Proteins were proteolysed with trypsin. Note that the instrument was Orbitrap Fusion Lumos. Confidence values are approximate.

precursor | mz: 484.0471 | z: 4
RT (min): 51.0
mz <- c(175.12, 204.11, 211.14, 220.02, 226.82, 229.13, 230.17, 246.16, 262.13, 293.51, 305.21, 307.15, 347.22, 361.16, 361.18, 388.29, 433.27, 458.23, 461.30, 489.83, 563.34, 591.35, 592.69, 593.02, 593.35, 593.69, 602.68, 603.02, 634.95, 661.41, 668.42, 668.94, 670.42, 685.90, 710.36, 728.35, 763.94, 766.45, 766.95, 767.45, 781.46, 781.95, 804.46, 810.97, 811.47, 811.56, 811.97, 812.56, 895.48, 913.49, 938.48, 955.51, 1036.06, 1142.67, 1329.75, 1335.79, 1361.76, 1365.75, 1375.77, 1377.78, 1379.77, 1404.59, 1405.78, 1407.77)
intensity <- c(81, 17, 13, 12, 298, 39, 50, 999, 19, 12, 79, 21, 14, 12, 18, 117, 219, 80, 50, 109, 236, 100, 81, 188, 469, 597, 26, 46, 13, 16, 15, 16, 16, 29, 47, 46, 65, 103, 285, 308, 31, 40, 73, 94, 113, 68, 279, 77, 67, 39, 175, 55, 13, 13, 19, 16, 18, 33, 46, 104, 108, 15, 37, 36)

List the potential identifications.
- [TMTpro]-QIK[TMTpro]PLMRPDAR (prob. 0.99)

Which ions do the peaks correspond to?
175.12	y1
246.16	y2
361.18	y3
458.23	y4
955.51	y8
433.27	b1
489.83	b3++
563.34	b9+++
229.13	y2-NH3
728.35	y6-NH3
938.48	y8-NH3
685.90	y9-NH3++
710.36	internal PLMRPD
305.21	tag ion

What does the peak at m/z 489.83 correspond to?
The identity of the m/z 489.83 peak is b3++: the first 3 residues (QIK), charge 2+.